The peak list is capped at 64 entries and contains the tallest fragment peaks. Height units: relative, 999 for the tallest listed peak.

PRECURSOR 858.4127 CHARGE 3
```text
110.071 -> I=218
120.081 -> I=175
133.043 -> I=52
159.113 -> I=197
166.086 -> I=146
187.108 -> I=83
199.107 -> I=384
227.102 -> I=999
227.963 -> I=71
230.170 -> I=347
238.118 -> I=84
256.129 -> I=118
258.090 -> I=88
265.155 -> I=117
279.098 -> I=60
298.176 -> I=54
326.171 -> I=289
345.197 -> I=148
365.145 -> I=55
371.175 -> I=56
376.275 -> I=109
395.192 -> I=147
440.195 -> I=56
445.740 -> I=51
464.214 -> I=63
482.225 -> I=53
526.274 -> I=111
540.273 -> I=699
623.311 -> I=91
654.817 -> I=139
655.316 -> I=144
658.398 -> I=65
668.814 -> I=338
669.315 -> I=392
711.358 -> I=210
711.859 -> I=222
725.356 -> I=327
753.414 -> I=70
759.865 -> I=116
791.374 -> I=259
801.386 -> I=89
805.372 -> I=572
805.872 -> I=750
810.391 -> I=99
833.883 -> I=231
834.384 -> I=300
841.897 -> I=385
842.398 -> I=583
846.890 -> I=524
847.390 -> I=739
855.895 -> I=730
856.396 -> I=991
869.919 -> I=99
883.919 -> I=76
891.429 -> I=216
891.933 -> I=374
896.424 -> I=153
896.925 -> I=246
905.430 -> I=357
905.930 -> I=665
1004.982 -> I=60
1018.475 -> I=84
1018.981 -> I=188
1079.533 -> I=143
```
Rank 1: [+229.1629]-DC[+57.0215]GC[+57.0215]K[+229.1629]PC[+57.0215]IC[+57.0215]TVPEVSSVF
Estimated probability: 0.99
Molecular formula: C103[13C]8H179N25[15N]2O34S4; Theoretical neutral mass: 2572.2200 Da; Backbone bonds with an ion: 10 of 17; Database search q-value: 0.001; Neutral mass: 2572.216 Da; Termini: one end was not made by the enzyme; Residues whose order the peaks leave open: C2-K5, P6-C7, P12-E13, V14-S16
Labelled peaks:
```text
110.071 -> I=218 = n/a
120.081 -> I=175 = imm(F)
133.043 -> I=52 = imm(C(cam))
159.113 -> I=197 = n/a
166.086 -> I=146 = y1
187.108 -> I=83 = n/a
199.107 -> I=384 = n/a
227.102 -> I=999 = n/a
227.963 -> I=71 = n/a
230.170 -> I=347 = intact tag
238.118 -> I=84 = n/a
256.129 -> I=118 = n/a
258.090 -> I=88 = n/a
265.155 -> I=117 = y2
279.098 -> I=60 = n/a
298.176 -> I=54 = int(TVP)
326.171 -> I=289 = int(VPE)
345.197 -> I=148 = b1
365.145 -> I=55 = n/a
371.175 -> I=56 = int(PC[+57.0215]I)
376.275 -> I=109 = n/a
395.192 -> I=147 = n/a
440.195 -> I=56 = n/a
445.740 -> I=51 = n/a
464.214 -> I=63 = n/a
482.225 -> I=53 = n/a
526.274 -> I=111 = n/a
540.273 -> I=699 = b5 2+
623.311 -> I=91 = n/a
654.817 -> I=139 = n/a
655.316 -> I=144 = n/a
658.398 -> I=65 = n/a
668.814 -> I=338 = b7 2+
669.315 -> I=392 = b7 2+ isotope
711.358 -> I=210 = n/a
711.859 -> I=222 = n/a
725.356 -> I=327 = b8 2+
753.414 -> I=70 = n/a
759.865 -> I=116 = n/a
791.374 -> I=259 = n/a
801.386 -> I=89 = n/a
805.372 -> I=572 = b9 2+
805.872 -> I=750 = b9 2+ isotope
810.391 -> I=99 = n/a
833.883 -> I=231 = n/a
834.384 -> I=300 = n/a
841.897 -> I=385 = n/a
842.398 -> I=583 = n/a
846.890 -> I=524 = b10-H2O 2+
847.390 -> I=739 = b10-H2O 2+ isotope
855.895 -> I=730 = b10 2+
856.396 -> I=991 = b10 2+ isotope
869.919 -> I=99 = n/a
883.919 -> I=76 = n/a
891.429 -> I=216 = n/a
891.933 -> I=374 = n/a
896.424 -> I=153 = b11-H2O 2+
896.925 -> I=246 = b11-H2O 2+ isotope
905.430 -> I=357 = b11 2+
905.930 -> I=665 = b11 2+ isotope
1004.982 -> I=60 = n/a
1018.475 -> I=84 = b13 2+
1018.981 -> I=188 = b13 2+ isotope
1079.533 -> I=143 = b5
```

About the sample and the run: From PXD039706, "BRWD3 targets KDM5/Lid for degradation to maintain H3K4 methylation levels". In terms of species, the sample is from Drosophila melanogaster. Digest: trypsin. For these measurements the instrument was Orbitrap Fusion and fragmentation was done by HCD.